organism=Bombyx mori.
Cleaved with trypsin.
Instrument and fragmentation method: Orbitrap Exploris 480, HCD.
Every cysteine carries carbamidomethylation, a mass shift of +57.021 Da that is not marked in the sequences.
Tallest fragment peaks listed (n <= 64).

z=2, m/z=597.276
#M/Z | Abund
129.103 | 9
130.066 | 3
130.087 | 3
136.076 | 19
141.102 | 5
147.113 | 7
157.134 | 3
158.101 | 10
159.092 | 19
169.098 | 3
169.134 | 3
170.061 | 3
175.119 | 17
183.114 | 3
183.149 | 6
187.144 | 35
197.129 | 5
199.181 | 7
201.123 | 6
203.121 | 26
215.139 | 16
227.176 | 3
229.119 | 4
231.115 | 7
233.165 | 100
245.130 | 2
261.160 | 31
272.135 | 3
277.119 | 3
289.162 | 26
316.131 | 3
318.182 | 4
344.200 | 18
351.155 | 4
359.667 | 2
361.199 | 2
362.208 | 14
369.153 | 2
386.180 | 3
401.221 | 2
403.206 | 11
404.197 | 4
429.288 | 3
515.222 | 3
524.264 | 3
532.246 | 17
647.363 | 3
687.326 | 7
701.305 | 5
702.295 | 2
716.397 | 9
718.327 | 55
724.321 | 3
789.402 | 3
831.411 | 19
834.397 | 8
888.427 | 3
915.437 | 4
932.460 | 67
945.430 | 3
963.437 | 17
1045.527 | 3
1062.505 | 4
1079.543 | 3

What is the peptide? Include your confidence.
MVEFYYWR
Certainty: 0.99

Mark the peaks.
175.119 is y1 | 361.199 is y2 | 524.264 is y3 | 687.326 is y4 | 834.397 is y5 | 963.437 is y6 | 1062.505 is y7 | 231.115 is b2 | 945.430 is y6-H2O | 203.121 is a2 | 136.076 is imm(Y) | 159.092 is imm(W)
Probable second peptide in the scan: FITLWENNR (2+, m/z 596.81): 261.160 is b2 | 289.162 is y2 | 362.208 is b3 | 403.206 is y3 | 532.246 is y4 | 718.327 is y5 | 831.411 is y6 | 932.460 is y7